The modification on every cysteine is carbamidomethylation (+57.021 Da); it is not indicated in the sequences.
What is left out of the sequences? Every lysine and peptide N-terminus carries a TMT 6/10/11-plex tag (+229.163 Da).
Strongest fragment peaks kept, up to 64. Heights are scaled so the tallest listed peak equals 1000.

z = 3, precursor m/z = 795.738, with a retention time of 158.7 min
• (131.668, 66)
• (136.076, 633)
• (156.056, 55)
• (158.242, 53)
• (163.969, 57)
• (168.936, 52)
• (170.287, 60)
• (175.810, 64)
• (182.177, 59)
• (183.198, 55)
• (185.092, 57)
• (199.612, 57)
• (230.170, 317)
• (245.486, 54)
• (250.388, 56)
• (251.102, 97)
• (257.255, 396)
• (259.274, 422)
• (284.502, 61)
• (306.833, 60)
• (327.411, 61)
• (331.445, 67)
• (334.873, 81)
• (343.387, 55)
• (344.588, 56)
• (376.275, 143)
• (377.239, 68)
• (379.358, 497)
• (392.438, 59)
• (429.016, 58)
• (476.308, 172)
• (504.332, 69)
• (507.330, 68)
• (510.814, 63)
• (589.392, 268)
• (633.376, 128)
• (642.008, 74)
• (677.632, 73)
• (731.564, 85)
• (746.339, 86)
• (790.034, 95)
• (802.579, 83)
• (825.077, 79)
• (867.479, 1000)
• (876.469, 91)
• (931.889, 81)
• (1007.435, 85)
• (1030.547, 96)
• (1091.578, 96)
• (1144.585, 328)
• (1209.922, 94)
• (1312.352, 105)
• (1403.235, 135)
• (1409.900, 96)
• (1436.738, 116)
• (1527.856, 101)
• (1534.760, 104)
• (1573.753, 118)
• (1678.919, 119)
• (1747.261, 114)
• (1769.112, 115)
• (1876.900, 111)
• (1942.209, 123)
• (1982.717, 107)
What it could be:
1. FVLYDYNYTTENEQK (confidence 0.99)
Mods: only the fixed ones; Formula: C104[13C]8H163N21[15N]2O34; Monoisotopic mass: 2384.1942 Da; Protein: Cofilin (MGAL_10B077629, A0A8B6FG00); Location: 68-82; Taxon: Mytilus galloprovincialis; Order not fixed by the main ion series: Y4-D5, Y8-T10, E11-N12
Explained peaks:
• (131.668, 66) "?"
• (136.076, 633) "immonium Y"
• (156.056, 55) "?"
• (158.242, 53) "?"
• (163.969, 57) "?"
• (168.936, 52) "?"
• (170.287, 60) "?"
• (175.810, 64) "?"
• (182.177, 59) "?"
• (183.198, 55) "?"
• (185.092, 57) "?"
• (199.612, 57) "?"
• (230.170, 317) "tag ion"
• (245.486, 54) "?"
• (250.388, 56) "?"
• (251.102, 97) "?"
• (257.255, 396) "?"
• (259.274, 422) "?"
• (284.502, 61) "?"
• (306.833, 60) "?"
• (327.411, 61) "?"
• (331.445, 67) "?"
• (334.873, 81) "?"
• (343.387, 55) "?"
• (344.588, 56) "?"
• (376.275, 143) "y1"
• (377.239, 68) "b1"
• (379.358, 497) "?"
• (392.438, 59) "?"
• (429.016, 58) "?"
• (476.308, 172) "b2"
• (504.332, 69) "y2"
• (507.330, 68) "?"
• (510.814, 63) "?"
• (589.392, 268) "b3"
• (633.376, 128) "y3"
• (642.008, 74) "?"
• (677.632, 73) "?"
• (731.564, 85) "?"
• (746.339, 86) "?"
• (790.034, 95) "?"
• (802.579, 83) "?"
• (825.077, 79) "?"
• (867.479, 1000) "b5"
• (876.469, 91) "y5"
• (931.889, 81) "?"
• (1007.435, 85) "?"
• (1030.547, 96) "b6"
• (1091.578, 96) "?"
• (1144.585, 328) "b7"
• (1209.922, 94) "?"
• (1312.352, 105) "?"
• (1403.235, 135) "?"
• (1409.900, 96) "?"
• (1436.738, 116) "?"
• (1527.856, 101) "?"
• (1534.760, 104) "?"
• (1573.753, 118) "?"
• (1678.919, 119) "?"
• (1747.261, 114) "?"
• (1769.112, 115) "?"
• (1876.900, 111) "?"
• (1942.209, 123) "?"
• (1982.717, 107) "?"

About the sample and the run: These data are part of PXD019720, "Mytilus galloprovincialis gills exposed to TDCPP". The sample was prepared from Mytilus galloprovincialis. Recorded for this sample: run type: fraction series; material: gills; mixed conditions: control, solvent control (acetone) and TDCPP 10 µg/L at 7 and 28 days; extract: high pH reversed-phase peptide fraction; fraction: fraction 4. The peptides come from proteins digested with trypsin. Instrument | LTQ Orbitrap Elite.